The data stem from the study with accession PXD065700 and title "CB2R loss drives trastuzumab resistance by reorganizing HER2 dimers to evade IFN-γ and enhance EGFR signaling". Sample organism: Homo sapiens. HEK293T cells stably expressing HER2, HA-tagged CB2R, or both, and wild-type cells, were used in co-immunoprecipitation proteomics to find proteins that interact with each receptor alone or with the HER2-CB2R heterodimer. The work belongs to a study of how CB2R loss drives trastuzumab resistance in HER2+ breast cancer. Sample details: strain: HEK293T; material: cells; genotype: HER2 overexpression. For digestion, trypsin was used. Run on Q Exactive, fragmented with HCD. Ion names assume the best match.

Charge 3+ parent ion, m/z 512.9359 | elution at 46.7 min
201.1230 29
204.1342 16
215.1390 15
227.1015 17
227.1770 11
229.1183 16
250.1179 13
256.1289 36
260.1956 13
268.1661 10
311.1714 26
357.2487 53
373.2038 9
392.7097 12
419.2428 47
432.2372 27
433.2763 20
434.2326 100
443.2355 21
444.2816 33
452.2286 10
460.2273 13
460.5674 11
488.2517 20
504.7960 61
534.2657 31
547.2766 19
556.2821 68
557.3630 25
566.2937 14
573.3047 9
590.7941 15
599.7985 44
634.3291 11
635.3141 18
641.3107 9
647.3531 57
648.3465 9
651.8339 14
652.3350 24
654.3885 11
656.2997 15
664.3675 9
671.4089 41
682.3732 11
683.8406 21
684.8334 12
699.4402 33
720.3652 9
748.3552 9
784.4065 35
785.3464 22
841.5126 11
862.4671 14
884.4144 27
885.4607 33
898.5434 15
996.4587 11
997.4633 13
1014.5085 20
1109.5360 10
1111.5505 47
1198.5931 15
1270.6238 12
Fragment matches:
419.2428 → y3
534.2657 → y4
647.3531 → y5
784.4065 → y6
392.7097 → y6(2+)
885.4607 → y7
443.2355 → y7(2+)
1014.5085 → y8
1111.5505 → y9
556.2821 → y9(2+)
1198.5931 → y10
599.7985 → y10(2+)
635.3141 → y11(2+)
683.8406 → y12(2+)
268.1661 → b2
652.3350 → b6
434.2326 → y7-18(2+)
997.4633 → y8-17
547.2766 → y9-18(2+)
590.7941 → y10-18(2+)
634.3291 → b6-18
201.1230 → int LD-28
227.1015 → int PE
229.1183 → int LD
256.1289 → int PAS
Assignment: [Carbamidomethyl]-LPASPETHLDMLR, moderate, 80%
Neutral mass: 1535.786 Da